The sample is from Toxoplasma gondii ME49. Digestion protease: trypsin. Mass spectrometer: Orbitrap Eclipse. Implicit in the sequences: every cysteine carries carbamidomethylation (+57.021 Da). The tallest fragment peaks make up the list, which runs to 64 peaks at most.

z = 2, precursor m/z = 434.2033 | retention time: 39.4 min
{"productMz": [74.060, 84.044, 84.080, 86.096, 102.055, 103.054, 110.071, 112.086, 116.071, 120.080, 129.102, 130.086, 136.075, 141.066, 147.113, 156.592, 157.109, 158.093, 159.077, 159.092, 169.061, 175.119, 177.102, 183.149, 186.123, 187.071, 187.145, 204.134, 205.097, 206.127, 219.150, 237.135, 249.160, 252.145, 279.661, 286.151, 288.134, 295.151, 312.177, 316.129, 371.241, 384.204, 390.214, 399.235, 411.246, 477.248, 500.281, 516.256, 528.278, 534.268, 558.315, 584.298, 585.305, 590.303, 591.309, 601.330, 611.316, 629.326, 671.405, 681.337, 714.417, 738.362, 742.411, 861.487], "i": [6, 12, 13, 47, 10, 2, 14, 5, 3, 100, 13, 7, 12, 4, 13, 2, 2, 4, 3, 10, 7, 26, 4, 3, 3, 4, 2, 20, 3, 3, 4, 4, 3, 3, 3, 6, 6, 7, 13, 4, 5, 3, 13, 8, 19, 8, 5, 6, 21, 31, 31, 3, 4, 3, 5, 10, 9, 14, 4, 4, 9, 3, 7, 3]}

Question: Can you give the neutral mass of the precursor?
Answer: 866.392 Da, where the mass equals 2 times (m/z − 1.00728).

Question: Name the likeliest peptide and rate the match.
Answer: EGFGSWGK
Certainty: 99%
Other candidates: nothing close

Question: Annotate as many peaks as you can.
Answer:
84.044  immonium E-18
84.080  immonium K-17
102.055  a1
120.080  immonium F
129.102  y1-18
130.086  y1-17
147.113  y1
159.077  a2
159.092  immonium W
169.061  b2-18
186.123  y2-18
187.071  b2
204.134  y2
316.129  b3-18
390.214  y3
477.248  y4
516.256  y5-18
534.268  y5
681.337  y6
738.362  y7
Another precursor seems to contribute: RELETLFVHR, charge 3, m/z 433.91; its peaks: y1 175.119, b2 286.151, y2 312.177, b3 399.235, y3 411.246, b4 528.278, y4 558.315, b5 629.326, b6 742.411